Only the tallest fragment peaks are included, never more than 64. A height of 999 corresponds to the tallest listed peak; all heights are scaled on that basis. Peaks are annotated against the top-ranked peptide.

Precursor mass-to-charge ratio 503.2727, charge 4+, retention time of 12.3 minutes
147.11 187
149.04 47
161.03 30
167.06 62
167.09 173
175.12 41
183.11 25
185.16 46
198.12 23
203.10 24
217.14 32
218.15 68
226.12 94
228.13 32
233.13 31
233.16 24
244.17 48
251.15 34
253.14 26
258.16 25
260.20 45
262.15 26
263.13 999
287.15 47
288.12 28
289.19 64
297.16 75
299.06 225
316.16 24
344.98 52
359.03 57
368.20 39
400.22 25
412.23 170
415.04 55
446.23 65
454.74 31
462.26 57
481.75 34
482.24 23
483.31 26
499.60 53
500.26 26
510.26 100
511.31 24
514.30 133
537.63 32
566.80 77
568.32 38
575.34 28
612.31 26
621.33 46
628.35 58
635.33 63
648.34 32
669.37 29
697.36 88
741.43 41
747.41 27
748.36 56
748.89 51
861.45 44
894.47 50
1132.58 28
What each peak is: 147.11: y1 +K, 218.15: y2 +A, 289.19: y3 +A, 514.30: y5 +PQ, 628.35: y6 +N, 741.43: y7 +I, 258.16: b2 +RT, 412.23: b4 +PG, 568.32: b6 +VG, 697.36: b7 +E, 446.23: b8 2+ +H(+57.02), 510.26: b9 2+ +Q, 1132.58: b10 +L, 566.80: b10 2+, 635.33: b11 2+ +H, 748.89: b13 2+ +IN, 499.60: b13 3+, 861.45: b15 2+ +PQ, 400.22: y4-NH3, 669.37: a7, 297.16: internal PQA, 368.20: internal PQAA
Best hit: RTPGVGEH(+57.02)QLHINPQAAK
Certainty: 90%
PTMs: carbamidomethylation on H8
Formula: C86H140N30O26
Theoretical neutral mass: 2009.0555 Da
Error: +3.1 ppm
Matched intensity: 35%
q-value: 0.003

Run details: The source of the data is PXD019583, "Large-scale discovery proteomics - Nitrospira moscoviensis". Species: Nitrospira moscoviensis. Sample details: strain: M-1; genome: NZ_CP011801.1; material: cells; medium: NOB mineral salts medium with nitrite; setting: membrane bioreactor, steady state; extract: membrane protein fraction (DDM solubilised). Proteolysis was carried out with trypsin. For these measurements the instrument was Q Exactive.